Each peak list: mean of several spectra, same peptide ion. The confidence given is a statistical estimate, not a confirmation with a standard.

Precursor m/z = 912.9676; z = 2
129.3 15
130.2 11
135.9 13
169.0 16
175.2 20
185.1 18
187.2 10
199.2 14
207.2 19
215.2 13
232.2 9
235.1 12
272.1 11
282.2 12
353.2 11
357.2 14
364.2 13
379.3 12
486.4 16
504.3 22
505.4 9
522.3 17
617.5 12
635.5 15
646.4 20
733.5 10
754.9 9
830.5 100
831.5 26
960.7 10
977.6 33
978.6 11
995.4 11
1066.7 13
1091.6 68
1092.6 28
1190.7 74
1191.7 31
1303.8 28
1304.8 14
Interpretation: SFESAIVNFPSPAVFGR (0.99)
Modifications: none | Formula: C85H125N21O24 | Calculated mass: 1823.9206 Da | Share of listed intensity explained: 75%
Fragment assignments: 175.2 = y1 | 232.2 = y2 | 379.3 = y3 | 646.4 = y6 | 733.5 = y7 | 830.5 = y8 | 977.6 = y9 | 1091.6 = y10 | 1190.7 = y11 | 1303.8 = y12 | 235.1 = b2 | 364.2 = b3 | 522.3 = b5 | 635.5 = b6 | 1092.6 = b10 | 215.2 = y2-NH3 | 504.3 = b5-H2O | 617.5 = b6-H2O | 207.2 = a2 | 505.4 = b5-H2O 13C | 831.5 = y8 13C | 978.6 = y9 13C | 1191.7 = y11 13C | 1304.8 = y12 13C

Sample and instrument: The sample analysed here came from Zea mays. MS2 fragmentation method: HCD. MS2 resolution: low (0.5 m/z tolerance).